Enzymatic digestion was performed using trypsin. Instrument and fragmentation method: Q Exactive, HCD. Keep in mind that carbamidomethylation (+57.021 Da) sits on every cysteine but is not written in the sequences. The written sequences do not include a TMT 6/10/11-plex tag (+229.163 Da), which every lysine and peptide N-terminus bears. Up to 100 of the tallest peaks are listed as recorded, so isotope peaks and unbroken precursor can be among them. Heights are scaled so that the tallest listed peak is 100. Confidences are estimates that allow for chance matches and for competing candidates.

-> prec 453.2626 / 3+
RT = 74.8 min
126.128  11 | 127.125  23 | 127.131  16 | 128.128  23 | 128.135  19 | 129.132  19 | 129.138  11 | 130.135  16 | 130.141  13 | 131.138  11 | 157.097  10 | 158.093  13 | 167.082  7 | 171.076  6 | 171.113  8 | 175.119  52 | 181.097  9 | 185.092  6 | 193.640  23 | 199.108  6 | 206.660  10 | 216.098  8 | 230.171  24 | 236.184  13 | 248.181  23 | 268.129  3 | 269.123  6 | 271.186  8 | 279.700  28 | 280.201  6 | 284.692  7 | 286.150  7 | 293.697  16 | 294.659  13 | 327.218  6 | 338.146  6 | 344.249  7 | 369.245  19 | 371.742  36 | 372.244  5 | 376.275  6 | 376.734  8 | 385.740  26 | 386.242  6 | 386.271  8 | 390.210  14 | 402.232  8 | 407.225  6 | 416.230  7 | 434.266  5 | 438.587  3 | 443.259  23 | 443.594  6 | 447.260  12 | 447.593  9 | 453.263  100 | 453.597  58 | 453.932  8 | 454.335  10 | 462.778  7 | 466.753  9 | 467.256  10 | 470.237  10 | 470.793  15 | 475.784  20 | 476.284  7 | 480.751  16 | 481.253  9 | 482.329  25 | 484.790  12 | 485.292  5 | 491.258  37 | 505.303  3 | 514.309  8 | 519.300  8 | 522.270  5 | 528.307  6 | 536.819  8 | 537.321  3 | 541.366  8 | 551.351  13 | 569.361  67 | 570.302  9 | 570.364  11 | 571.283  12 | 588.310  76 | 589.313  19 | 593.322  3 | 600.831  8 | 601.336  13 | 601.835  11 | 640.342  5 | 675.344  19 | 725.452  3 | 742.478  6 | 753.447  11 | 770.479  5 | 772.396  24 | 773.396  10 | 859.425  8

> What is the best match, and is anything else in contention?
RLSPSPTSQR
Confidence: high, 99%
Close rivals: -

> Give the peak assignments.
{"126.128": "reporter ion", "127.125": "reporter ion", "127.131": "reporter ion", "128.128": "reporter ion", "128.135": "reporter ion", "129.132": "reporter ion", "129.138": "reporter ion", "130.135": "reporter ion", "130.141": "reporter ion", "131.138": "reporter ion", "157.097": "int(SP-CO)", "158.093": "y1-NH3", "167.082": "int(SP-H2O)", "171.113": "int(PT-CO)", "175.119": "y1", "181.097": "int(PT-H2O)", "185.092": "int(SP)", "193.640": "b1++", "199.108": "int(PT)", "216.098": "int(SQ)", "230.171": "tag ion", "284.692": "b3-H2O++", "286.150": "y2-NH3", "293.697": "b3++", "294.659": "y5++", "376.734": "b5-H2O++", "385.740": "b5++", "386.242": "b5++ M+1", "386.271": "b1", "390.210": "y3", "434.266": "b6++", "447.260": "p-H2O+++", "447.593": "p-H2O+++ M+1", "453.263": "p+++", "453.597": "p+++ M+1", "453.932": "p+++ M+2", "475.784": "b7-H2O++", "476.284": "b7-H2O++ M+1", "482.329": "b2-NH3", "484.790": "b7++", "485.292": "b7++ M+1", "491.258": "y4", "519.300": "b8-H2O++", "528.307": "b8++", "569.361": "b3-NH3", "570.302": "y5-H2O", "570.364": "b3-NH3 M+1", "571.283": "y5-NH3", "588.310": "y5", "589.313": "y5 M+1", "675.344": "y6", "742.478": "a5", "753.447": "b5-NH3", "770.479": "b5", "772.396": "y7", "773.396": "y7 M+1", "859.425": "y8"}

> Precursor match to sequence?
The error is -1.2 ppm relative to the theoretical m/z of 453.2632.